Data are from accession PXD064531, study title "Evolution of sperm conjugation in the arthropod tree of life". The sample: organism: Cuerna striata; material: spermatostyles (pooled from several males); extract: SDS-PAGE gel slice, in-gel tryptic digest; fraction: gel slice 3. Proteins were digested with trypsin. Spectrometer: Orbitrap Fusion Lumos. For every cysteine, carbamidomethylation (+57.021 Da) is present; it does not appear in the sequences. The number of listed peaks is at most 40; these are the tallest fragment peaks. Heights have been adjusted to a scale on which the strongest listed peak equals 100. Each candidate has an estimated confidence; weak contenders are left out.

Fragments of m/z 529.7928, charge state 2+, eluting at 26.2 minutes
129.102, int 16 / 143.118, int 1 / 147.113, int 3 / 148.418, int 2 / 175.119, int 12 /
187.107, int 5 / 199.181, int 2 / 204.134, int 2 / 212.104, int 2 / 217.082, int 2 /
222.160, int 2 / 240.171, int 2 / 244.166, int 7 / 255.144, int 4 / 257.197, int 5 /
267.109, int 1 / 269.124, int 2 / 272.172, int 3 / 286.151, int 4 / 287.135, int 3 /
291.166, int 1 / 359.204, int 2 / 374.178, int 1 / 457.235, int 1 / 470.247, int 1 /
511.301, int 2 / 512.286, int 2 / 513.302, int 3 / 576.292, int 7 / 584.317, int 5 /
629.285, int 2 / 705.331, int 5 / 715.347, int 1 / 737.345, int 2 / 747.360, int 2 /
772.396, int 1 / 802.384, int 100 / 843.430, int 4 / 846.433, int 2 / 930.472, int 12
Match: KKPEACAVR, probability 0.99
Modified residues: only the fixed ones
Chemical formula: C44H79N15O13S
Calculated mass: 1057.5702 Da
Mass error: +0.8 ppm
Intensity explained: 61%
Precursor neutral mass: 1057.571 Da
Fragment assignments: 175.119 y1 | 240.171 b2-NH3 | 257.197 b2 | 457.235 y8-NH3++ | 576.292 y5 | 705.331 y6 | 802.384 y7 | 930.472 y8